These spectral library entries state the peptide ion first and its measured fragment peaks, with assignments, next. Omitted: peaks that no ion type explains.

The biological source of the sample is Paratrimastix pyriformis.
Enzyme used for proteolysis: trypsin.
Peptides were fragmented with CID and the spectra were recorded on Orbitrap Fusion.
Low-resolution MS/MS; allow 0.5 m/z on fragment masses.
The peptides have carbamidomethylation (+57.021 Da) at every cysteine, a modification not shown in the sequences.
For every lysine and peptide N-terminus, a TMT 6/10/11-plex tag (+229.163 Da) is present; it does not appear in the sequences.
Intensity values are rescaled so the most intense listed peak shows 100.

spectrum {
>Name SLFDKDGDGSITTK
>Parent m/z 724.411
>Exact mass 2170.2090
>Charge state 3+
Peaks
317.28 | 3% = b1
376.35 | 10% = y1
430.33 | 4% = b2
477.25 | 9% = y2
577.30 | 4% = b3
578.29 | 22% = y3
579.37 | 7% = y3 M+1
583.02 | 100% = b6++
668.68 | 66% = b8++
691.46 | 10% = y4
692.49 | 59% = b4
693.58 | 18% = b4 M+1
718.69 | 21% = precursor-H2O+++
835.50 | 69% = y6
836.52 | 33% = y6 M+1
848.15 | 8% = b12++
928.21 | 8% = y13++
1007.73 | 89% = y8
1008.61 | 56% = y8 M+1
}
Assignment confidence: 99%

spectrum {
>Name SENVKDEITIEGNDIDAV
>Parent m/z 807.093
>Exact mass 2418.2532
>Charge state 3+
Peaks
531.81 | 15% = y5 or a3
559.97 | 10% = b3
687.48 | 42% = b8++
737.94 | 13% = b9++
785.50 | 12% = b10-H2O++
794.61 | 100% = b10++
832.34 | 19% = y8
833.46 | 4% = y8 M+1
858.98 | 45% = b11++
887.38 | 5% = b12++
944.64 | 10% = b13++
1002.18 | 21% = b14++
1046.46 | 7% = y10
1058.66 | 31% = b15++
1116.27 | 16% = b16++
}
Assignment confidence: 99%